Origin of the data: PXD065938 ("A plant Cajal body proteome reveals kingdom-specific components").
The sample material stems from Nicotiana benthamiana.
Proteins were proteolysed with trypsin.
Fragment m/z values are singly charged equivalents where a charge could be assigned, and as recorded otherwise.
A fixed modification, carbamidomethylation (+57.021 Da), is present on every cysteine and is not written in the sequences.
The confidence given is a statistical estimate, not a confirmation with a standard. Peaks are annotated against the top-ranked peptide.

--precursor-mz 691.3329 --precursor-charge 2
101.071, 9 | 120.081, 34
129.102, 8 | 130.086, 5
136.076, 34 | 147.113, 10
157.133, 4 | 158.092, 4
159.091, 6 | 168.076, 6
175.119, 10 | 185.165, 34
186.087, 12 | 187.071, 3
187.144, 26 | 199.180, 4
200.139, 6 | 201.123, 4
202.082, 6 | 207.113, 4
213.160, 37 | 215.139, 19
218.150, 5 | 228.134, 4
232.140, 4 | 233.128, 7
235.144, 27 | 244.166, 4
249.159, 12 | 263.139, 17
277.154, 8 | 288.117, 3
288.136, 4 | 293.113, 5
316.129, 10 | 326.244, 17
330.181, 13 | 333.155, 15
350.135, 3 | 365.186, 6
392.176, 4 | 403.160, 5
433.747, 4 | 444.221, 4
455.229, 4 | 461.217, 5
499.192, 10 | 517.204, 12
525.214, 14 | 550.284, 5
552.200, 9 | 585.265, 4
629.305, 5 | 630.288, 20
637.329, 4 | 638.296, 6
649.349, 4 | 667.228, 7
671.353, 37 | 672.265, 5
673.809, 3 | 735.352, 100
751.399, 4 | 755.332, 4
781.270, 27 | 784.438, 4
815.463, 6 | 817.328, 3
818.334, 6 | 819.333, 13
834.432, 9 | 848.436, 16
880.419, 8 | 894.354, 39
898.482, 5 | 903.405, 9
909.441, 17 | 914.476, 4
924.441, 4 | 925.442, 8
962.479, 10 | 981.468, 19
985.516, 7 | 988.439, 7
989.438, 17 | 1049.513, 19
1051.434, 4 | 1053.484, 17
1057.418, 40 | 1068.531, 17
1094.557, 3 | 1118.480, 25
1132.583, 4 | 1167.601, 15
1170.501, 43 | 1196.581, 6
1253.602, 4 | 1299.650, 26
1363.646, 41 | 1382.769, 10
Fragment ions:
101.07	a1
120.08	imm F
129.10	y1-H2O
130.09	y1-NH3
147.11	y1
158.09	a2
168.08	b2-H2O
186.09	b2
200.14	y2-H2O
201.12	y2-NH3
218.15	y2
316.13	b3-NH3
333.16	b3
365.19	y3
403.16	b4-NH3
461.22	y4-CH4SO
517.20	b5-NH3
525.21	y4
629.31	b6-H2O
630.29	b6-NH3
638.30	y5
671.35	y6-CH4SO
735.35	y6
784.44	y7-CH4SO
848.44	y7
898.48	y8-CH4SO
962.48	y8
985.52	y9-CH4SO
1049.51	y9
1132.58	y10-CH4SO
1196.58	y10
1253.60	y11
Candidate: QGFSNLPICM[Oxidation]AK, probability 99%
Modifications: oxidation on M10
Molecular formula: C59H96N16O18S2
Calculated mass: 1380.6530 Da
Precursor mass error: -1.3 ppm
Explained intensity: 33%
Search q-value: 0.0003
Measured neutral mass: 1380.651 Da
Stretches of unproven order: none